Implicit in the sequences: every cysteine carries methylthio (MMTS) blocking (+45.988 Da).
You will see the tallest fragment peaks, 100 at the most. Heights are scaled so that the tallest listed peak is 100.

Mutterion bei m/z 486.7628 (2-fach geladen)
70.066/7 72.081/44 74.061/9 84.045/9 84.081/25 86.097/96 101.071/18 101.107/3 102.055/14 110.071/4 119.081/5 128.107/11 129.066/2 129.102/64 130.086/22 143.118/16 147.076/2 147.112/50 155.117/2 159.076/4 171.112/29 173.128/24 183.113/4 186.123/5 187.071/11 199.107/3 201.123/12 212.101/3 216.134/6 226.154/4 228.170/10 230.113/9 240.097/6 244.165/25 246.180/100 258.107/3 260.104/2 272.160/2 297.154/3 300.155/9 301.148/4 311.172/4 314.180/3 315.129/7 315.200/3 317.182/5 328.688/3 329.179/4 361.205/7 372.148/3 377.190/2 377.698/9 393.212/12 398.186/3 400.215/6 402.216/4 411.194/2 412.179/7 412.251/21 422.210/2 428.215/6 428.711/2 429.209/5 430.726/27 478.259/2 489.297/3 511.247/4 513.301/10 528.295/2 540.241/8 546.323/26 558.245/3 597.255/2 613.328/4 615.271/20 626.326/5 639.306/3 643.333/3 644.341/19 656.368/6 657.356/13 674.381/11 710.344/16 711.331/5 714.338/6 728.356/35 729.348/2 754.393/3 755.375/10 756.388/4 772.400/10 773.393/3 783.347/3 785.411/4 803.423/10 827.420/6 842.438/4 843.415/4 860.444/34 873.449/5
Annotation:
| m/z | ion |
|---|---|
| 147.112 | y1 +K |
| 244.165 | y2 +P |
| 315.200 | y3 +A |
| 412.251 | y4 +P |
| 513.301 | y5 +T |
| 644.341 | y6 +M |
| 772.400 | y7 +Q |
| 873.449 | y8 +T |
| 201.123 | b2 +VT |
| 329.179 | b3 +Q |
| 129.102 | y1-H2O |
| 130.086 | y1-NH3 |
| 226.154 | y2-H2O |
| 626.326 | y6-H2O |
| 754.393 | y7-H2O |
| 755.375 | y7-NH3 |
| 377.698 | y7-H2O(2+) |
| 428.711 | y8-NH3(2+) |
| 183.113 | b2-H2O |
| 311.172 | b3-H2O |
| 173.128 | a2 |
| 70.066 | imm(P) |
| 72.081 | imm(V) |
| 74.061 | imm(T) |
| 84.045 | imm(Q-NH3) |
| 84.081 | imm(K-NH3) |
| 101.071 | imm(Q) |
| 101.107 | imm(K) |
Best hit: VTQMTPAPK [0.99]
PTMs: none
Molecular formula: C42H73N11O13S
Protein match: Large ribosomal subunit protein eL36B (RPL36B, O14455)

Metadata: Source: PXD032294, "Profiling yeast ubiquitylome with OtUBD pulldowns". Species: Saccharomyces cerevisiae. Experimental condition: material: whole cell lysate, affinity pulldown eluate; medium: YPD; time: mid-exponential phase. Peptides were produced with trypsin as the protease. Note that the instrument was Q Exactive.